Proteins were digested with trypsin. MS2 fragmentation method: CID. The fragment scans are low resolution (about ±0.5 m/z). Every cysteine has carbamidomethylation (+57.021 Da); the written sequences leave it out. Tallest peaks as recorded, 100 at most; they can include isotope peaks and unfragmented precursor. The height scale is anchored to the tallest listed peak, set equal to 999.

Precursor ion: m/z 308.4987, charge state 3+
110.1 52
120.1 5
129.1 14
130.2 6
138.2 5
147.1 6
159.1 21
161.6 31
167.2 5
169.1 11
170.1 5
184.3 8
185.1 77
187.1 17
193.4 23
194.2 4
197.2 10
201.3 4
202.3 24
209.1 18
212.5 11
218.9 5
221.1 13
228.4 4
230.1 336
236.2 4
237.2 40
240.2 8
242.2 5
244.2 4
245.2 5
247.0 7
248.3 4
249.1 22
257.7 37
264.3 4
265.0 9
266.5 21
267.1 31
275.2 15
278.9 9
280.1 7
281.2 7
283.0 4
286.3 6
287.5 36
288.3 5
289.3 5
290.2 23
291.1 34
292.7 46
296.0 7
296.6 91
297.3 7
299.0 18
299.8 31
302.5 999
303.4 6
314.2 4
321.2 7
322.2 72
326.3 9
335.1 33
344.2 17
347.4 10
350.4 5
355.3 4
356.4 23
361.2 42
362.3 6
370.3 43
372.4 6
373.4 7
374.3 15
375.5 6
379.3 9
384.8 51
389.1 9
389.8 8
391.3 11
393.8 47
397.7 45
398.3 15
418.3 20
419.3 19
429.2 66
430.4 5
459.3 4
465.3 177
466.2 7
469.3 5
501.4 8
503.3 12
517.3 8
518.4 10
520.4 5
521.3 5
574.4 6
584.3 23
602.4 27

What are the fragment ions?
y1	185.1
y5^3 or y3^2	230.1
b2	237.2
prec-H2O^3	302.5
b6^2	370.3
y6^2	393.8
b4	465.3
b4+i	466.2
b5-H2O	584.3
b5	602.4

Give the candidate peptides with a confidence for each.
HVIDHHR(+10.01)
How sure: 99%
Close rivals: none